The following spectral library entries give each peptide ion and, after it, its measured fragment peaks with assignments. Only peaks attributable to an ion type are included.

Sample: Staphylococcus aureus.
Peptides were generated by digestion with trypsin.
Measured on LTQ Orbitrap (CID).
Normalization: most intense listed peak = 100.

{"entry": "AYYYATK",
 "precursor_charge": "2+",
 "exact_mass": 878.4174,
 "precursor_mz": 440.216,
 "moz": [136.076,207.113,235.108,319.198,398.171,404.698,482.262,645.325,808.391],
 "int": [7,34,23,3,5,3,11,100,3],
 "ion": ["immonium Y","a2","b2","y3","b3","y6++","y4","y5","y6"]}
Assignment confidence: 0.95

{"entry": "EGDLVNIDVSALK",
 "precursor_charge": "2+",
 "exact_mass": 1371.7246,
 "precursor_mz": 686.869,
 "moz": [284.088,302.098,387.188,397.172,415.182,418.266,486.257,496.241,514.251,517.335,610.285,611.271,632.362,677.866,723.368,741.380,745.446,838.395,842.464,859.489,937.466,955.471,958.558,1071.640,1226.628],
 "int": [3,3,3,12,3,9,4,19,12,5,4,2,36,3,15,4,16,2,3,100,3,4,29,4,3],
 "ion": ["b3-H2O","b3","a4","b4-H2O","b4","y4","a5","b5-H2O","b5","y5","b6-H2O","b6-NH3","y6","prec-H2O++","b7-H2O","b7","y7","b8-H2O","y8-NH3","y8","b9-H2O","b9","y9","y10","b12"]}
Assignment confidence: 0.99